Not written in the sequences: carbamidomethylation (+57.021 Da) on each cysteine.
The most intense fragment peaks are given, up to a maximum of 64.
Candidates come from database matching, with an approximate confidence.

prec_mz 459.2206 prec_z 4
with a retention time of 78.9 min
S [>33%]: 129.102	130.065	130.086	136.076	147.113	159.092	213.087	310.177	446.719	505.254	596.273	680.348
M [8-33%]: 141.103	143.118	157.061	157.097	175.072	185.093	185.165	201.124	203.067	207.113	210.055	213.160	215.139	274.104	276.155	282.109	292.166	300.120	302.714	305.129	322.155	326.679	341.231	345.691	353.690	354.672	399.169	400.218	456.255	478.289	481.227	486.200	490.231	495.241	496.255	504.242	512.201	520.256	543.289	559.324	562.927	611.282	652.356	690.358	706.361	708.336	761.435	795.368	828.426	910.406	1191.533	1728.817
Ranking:
* FSDALRHPDSPDWYK, almost certain, 99%
Modifications: none; Chemical formula: C84H116N22O25; Calculated monoisotopic mass: 1832.8482 Da; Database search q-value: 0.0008
Assignments: y1 (147.113); y2 (310.177); y3 (496.255); y4 (611.282); y5 (708.336); y5^2+ (354.672); y6 (795.368); b6 (690.358); b9^2+ (520.256); y1-H2O (129.102); y1-NH3 (130.086); y2-H2O (292.166); a2 (207.113); int(SDA) (274.104); int(PDS-H2O) (282.109); int(PDS) (300.120); int(ALR) (341.231); int(PDW) (399.169); int(DALR) (456.255); int(ALRH) (478.289); int(SPDW) (486.200); int(PDSPD) (512.201); imm. Y (136.076); imm. W (159.092)

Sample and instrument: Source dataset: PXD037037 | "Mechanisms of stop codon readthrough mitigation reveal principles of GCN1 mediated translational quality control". The study's record names Caenorhabditis elegans and Homo sapiens. Proteins were cut into peptides with trypsin. Precursors were fragmented using HCD; instrument: Q Exactive HF.